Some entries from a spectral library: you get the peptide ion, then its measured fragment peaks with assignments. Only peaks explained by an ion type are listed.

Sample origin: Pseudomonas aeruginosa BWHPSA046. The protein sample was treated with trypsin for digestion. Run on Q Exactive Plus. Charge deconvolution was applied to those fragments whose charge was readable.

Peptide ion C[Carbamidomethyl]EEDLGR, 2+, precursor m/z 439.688
84.045 15 imm(E-H2O)
86.097 100 imm(L/I)
88.040 10 imm(D)
102.056 12 imm(E)
112.087 10 imm(R-NH3)
133.043 29 a1
158.091 4 y1-NH3
175.119 34 y1
232.141 15 y2
262.085 28 a2
290.081 8 b2
345.225 20 y3
430.685 6 precursor-H2O^2
431.178 8 precursor-NH3^2
460.250 10 y4
571.281 7 y5-H2O
589.297 48 y5
718.332 11 y6
Match confidence: 99%

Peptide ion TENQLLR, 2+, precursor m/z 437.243
74.061 29 a1
84.045 14 imm(E-H2O)
86.097 96 imm(L/I)
87.056 11 imm(N)
101.072 14 imm(Q)
102.056 11 imm(E)
158.093 9 y1-NH3
175.119 45 y1
203.103 56 a2
231.098 25 b2
271.177 11 y2-NH3
288.205 21 y2
401.287 10 y3
512.323 7 y4-NH3
529.348 20 y4
626.367 19 y5-NH3
643.387 100 y5
Match confidence: 99%

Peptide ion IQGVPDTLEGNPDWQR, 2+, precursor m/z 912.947
158.091 1 y1-NH3
175.119 5 y1
186.087 3 internal QG
225.123 3 b2-NH3
242.150 17 b2
299.171 33 b3
370.246 10 a4
398.239 5 b4
489.255 5 y3
701.330 5 y5
815.376 2 y6
872.396 10 y7
1001.433 4 y8
1114.516 4 y9
1215.575 6 y10
1427.654 100 y12
1583.755 4 y14
Match confidence: 99%